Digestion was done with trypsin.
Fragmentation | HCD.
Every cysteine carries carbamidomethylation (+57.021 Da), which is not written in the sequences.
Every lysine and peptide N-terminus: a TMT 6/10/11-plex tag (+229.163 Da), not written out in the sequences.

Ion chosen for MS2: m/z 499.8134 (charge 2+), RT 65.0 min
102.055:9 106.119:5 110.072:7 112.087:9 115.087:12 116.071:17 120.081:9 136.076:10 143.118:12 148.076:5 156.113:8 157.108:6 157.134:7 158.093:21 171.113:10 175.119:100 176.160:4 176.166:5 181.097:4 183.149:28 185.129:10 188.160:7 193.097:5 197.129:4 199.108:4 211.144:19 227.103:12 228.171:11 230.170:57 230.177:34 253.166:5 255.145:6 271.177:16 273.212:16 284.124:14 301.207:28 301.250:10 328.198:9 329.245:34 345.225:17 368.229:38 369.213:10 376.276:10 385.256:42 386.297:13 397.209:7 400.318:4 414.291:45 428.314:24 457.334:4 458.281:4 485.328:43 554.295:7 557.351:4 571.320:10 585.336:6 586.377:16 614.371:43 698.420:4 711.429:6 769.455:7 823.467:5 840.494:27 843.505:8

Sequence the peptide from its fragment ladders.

The precursor, m/z 499.8134 with charge state 2+, has neutral mass 997.612 Da.

Start at 19.018 (water plus a proton) and follow the y series from the C-terminus:
y1 175.119: +156.101 = R
y3 385.256: +210.137 = maybe L/I + P; order not shown
y5 585.336: +200.080 = maybe A + E; order not shown
y6 698.420: +113.084 = L/I
From the final y ion to the whole peptide (MH+): 300.20 = A with the terminal +229.16

b series | from N-terminus | start H+ (1.007):
b1 301.207: +300.200 = A with the terminal +229.16
b2 414.291: +113.084 = L/I
b3 485.328: +71.037 = A
b4 614.371: +129.043 = E
b5 711.429: +97.058 = P
(MH+ - H2O) less the final b ion: 269.18 = maybe L/I + R; order not shown

The complement of y 175.119 lies 113.08 from b 711.429: L/I

The matched peptide is ALAEPLR, calculated mass 997.612 Da. The mass differences alone cannot distinguish L from I.

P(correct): 99%
Ion assignments:
m/z 175.119: y1
m/z 385.256: y3
m/z 585.336: y5
m/z 698.420: y6
m/z 301.207: b1
m/z 414.291: b2
m/z 485.328: b3
m/z 614.371: b4
m/z 711.429: b5
m/z 157.108: y1-H2O
m/z 158.093: y1-NH3
m/z 271.177: y2-NH3
m/z 368.229: y3-NH3
m/z 273.212: a1
m/z 386.297: a2
m/z 457.334: a3
m/z 586.377: a4
m/z 157.134: LA-CO internal
m/z 183.149: PL-CO internal
m/z 185.129: LA internal
m/z 199.108: EP-CO internal
m/z 211.144: PL internal
m/z 227.103: EP internal
m/z 102.055: immonium E
m/z 112.087: immonium R-NH3
m/z 230.170: tag ion